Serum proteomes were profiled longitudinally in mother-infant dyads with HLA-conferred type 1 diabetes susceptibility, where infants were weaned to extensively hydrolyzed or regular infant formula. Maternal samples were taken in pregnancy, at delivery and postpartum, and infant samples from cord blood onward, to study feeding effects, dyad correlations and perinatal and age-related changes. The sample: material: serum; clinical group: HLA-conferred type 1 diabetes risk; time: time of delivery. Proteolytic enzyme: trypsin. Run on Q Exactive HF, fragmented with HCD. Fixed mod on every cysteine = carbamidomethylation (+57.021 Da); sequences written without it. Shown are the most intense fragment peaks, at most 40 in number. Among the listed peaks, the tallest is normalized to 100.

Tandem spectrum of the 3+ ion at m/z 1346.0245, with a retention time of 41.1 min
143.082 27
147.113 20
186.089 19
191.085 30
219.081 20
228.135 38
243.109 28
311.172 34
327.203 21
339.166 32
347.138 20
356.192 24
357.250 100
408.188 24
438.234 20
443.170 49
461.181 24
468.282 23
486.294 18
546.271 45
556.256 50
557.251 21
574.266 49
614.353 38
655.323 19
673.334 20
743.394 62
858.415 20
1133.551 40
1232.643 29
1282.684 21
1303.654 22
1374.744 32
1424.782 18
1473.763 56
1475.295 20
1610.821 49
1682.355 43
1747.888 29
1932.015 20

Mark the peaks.
357.250	y3
743.394	y7
1473.763	y14
556.256	b6-H2O
574.266	b6
443.170	b5-H2O
1610.821	y15
546.271	a6
1682.355	y32++
1133.551	y10
614.353	y6
228.135	internal GGL
1374.744	y26++
191.085	a2
1747.888	y16
243.109	internal QGG
356.192	internal QGGL
461.181	b5
468.282	y4-H2O
1303.654	y12
1282.684	y24++
327.203	internal GGLV
219.081	b2
673.334	b7
347.138	b3
858.415	y8
147.113	y1
1932.015	y18
186.089	internal QG
655.323	b7-H2O
486.294	y4

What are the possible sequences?
SMQGGLVGNDETVALTAFVTIALHHGLAVFQDEGAEPLK
Probability: 0.99

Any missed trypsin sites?
Zero missed sites.